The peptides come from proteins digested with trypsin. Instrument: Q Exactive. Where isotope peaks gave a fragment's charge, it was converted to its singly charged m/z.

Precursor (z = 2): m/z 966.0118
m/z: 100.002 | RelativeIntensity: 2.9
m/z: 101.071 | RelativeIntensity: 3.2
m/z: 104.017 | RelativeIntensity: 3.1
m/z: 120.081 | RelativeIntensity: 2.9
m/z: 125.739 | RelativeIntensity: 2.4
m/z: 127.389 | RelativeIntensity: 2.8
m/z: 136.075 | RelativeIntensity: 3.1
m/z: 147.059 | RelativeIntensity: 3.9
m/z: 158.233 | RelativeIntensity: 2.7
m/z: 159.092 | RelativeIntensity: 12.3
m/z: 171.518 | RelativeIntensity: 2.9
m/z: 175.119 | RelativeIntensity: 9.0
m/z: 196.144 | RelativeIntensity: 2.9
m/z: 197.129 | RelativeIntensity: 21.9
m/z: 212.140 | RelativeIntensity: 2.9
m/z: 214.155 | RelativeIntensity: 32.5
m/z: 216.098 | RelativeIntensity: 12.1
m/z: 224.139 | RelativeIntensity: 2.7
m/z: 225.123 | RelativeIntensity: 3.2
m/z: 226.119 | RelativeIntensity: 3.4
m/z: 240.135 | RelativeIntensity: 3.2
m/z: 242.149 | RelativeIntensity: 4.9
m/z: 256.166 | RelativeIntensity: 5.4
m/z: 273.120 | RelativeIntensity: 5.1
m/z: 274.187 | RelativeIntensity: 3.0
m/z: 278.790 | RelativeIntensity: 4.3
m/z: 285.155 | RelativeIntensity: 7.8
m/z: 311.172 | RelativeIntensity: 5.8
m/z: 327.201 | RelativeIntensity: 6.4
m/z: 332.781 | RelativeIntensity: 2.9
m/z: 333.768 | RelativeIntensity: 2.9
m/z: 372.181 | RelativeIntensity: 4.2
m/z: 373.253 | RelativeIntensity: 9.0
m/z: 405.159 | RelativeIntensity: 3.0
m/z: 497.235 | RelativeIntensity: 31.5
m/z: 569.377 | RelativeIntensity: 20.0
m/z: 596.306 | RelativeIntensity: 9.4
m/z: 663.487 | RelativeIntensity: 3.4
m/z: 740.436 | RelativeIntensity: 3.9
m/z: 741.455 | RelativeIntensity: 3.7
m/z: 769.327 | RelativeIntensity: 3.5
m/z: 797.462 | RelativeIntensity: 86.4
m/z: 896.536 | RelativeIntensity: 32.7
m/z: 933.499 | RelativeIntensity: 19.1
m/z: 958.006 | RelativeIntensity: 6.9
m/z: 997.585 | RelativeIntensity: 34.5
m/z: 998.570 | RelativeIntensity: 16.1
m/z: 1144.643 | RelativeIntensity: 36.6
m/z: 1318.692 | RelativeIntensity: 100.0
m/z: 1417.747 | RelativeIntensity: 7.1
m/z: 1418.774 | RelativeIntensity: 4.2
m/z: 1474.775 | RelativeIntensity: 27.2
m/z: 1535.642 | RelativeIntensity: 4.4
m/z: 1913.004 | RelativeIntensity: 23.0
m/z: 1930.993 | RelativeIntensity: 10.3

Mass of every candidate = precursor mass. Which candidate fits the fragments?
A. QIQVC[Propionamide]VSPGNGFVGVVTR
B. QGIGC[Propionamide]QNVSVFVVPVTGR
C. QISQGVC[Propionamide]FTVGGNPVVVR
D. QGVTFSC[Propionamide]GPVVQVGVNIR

C, which is QISQGVC[Propionamide]FTVGGNPVVVR. Match counts for b and y ions: 2 for A, 1 for B, 13 for C and 2 for D.

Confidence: 0.90
Identified fragments: a1 at 101.07, imm. F at 120.08, y1 at 175.12, int PV at 197.13, a2 at 214.16, int SQ at 216.10, b2-H2O at 224.14, b2-NH3 at 225.12, b2 at 242.15, int SQG at 273.12, y2 at 274.19, int QGV at 285.16, b3-H2O at 311.17, y3 at 373.25, b5-NH3 at 497.24, y5 at 569.38, b6-NH3 at 596.31, y7 at 740.44, y8 at 797.46, y9 at 896.54, y10 at 997.59, y11 at 1144.64, y12 at 1318.69, y13 at 1417.75, y14 at 1474.78